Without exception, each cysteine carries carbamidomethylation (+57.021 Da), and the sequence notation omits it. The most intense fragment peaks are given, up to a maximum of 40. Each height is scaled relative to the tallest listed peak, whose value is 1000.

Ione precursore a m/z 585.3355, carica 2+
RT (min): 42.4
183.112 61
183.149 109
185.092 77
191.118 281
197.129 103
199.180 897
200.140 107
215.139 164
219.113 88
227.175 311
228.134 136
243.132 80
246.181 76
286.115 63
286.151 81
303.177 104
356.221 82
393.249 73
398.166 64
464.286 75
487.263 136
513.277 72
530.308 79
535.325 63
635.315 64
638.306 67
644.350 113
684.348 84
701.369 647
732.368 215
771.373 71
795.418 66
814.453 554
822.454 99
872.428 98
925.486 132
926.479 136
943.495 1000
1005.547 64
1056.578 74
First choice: LIELGNNLQR
Conf.: confident
Mods: none
Chemical formula: C50H88N16O16
Calculated mass: 1168.6564 Da
Error: +0.0 ppm
Matched intensity: 70%
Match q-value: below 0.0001
Species: Leishmania mexicana
Measured neutral mass: 1168.656 Da
Stretches of unproven order: N7-L8, Q9-R10
Annotation: 303.18 y2+ | 530.31 y4+ | 644.35 y5+ | 701.37 y6+ | 814.45 y7+ | 943.50 y8+ | 1056.58 y9+ | 227.18 b2+ | 356.22 b3+ | 286.15 y2-NH3+ | 513.28 y4-NH3+ | 684.35 y6-NH3+ | 925.49 y8-H2O+ | 199.18 a2+ | 200.14 internal-NL-CO | 215.14 internal-IE-CO | 228.13 internal-NL | 243.13 internal-IE | 286.12 internal-GNN

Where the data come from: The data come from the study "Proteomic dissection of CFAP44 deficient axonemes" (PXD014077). The analysed material came from Leishmania mexicana MHOM/GT/2001/U1103. Digested with trypsin. The measurements used Q Exactive as the mass spectrometer and HCD for fragmentation.